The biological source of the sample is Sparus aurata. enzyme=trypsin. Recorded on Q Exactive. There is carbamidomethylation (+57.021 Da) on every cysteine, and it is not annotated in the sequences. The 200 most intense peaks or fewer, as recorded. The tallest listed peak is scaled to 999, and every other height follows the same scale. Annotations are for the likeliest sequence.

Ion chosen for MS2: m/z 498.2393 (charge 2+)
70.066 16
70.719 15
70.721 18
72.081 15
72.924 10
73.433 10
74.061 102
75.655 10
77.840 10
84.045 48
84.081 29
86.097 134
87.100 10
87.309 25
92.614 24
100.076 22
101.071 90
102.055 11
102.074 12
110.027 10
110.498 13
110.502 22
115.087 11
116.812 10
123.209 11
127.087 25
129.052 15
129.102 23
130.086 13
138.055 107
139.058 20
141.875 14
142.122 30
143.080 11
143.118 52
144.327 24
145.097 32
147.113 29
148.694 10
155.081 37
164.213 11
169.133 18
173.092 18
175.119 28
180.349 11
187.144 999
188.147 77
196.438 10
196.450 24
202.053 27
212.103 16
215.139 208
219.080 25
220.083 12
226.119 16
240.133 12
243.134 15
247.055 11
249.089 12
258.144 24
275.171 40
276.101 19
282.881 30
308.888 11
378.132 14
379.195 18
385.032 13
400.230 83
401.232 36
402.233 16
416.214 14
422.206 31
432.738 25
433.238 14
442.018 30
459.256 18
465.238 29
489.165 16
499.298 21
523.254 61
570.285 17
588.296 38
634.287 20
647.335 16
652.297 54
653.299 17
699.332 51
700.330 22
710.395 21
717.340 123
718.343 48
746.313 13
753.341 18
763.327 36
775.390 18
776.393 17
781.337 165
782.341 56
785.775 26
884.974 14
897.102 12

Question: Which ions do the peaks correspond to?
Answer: 74.061 = a1, 84.045 = imm(E-H2O), 84.081 = imm(K-NH3), 86.097 = imm(L/I), 87.100 = imm(L/I) M+1, 101.071 = imm(Q), 102.055 = imm(E), 102.074 = imm(Q) M+1, 129.102 = y1-H2O, 130.086 = y1-NH3, 147.113 = y1, 187.144 = a2, 188.147 = a2 M+1, 215.139 = b2, 243.134 = int LE, 249.089 = int TM[Oxidation], 258.144 = y2-NH3, 275.171 = y2, 276.101 = int M[Oxidation]Q, 378.132 = int ETM[Oxidation], 422.206 = y3, 459.256 = y4-CH4SO, 523.254 = y4, 588.296 = y5-CH4SO, 634.287 = y5-H2O, 652.297 = y5, 653.299 = y5 M+1, 717.340 = y6-CH4SO, 718.343 = y6-CH4SO M+1, 763.327 = y6-H2O, 781.337 = y6, 782.341 = y6 M+1

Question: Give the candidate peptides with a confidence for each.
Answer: TLEETM[Oxidation]QK (0.99)